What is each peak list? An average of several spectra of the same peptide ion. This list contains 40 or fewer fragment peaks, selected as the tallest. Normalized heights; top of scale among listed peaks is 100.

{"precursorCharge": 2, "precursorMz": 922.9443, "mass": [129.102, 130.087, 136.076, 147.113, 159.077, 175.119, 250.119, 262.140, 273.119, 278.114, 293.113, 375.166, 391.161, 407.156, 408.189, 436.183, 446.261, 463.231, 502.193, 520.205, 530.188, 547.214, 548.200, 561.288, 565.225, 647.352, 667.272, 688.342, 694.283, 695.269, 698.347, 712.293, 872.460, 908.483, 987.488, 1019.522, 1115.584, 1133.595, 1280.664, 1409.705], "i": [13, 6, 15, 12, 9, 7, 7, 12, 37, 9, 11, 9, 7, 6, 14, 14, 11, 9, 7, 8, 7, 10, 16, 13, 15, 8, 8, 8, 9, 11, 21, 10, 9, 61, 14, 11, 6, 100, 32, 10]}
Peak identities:
129.102 y1-H2O
130.087 y1-NH3
136.076 imm. Y
147.113 y1
159.077 b2
250.119 int. NY-CO
262.140 y2
273.119 b3
278.114 int. NY
293.113 int. YE
407.156 int. NYE
408.189 a4
436.183 b4
446.261 y4
463.231 int. PLHD
547.214 b5-H2O
548.200 b5-NH3
561.288 y5
565.225 b5
647.352 int. PLHDAL
688.342 int. PQPLHD
694.283 b6-H2O
695.269 b6-NH3
698.347 y6
712.293 b6
908.483 y8
1019.522 y9-NH3
1115.584 y10-H2O
1133.595 y10
1280.664 y11
1409.705 y12
Interpretation: TGNYEFPQPLHDALDK, probability 99%
Modified residues: none; Chemical formula: C83H121N21O27; Monoisotopic mass: 1843.8741 Da; Explained intensity: 87%; Backbone bonds with an ion: 11 of 15

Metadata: The sample originates from Escherichia coli. Peptides were fragmented with HCD.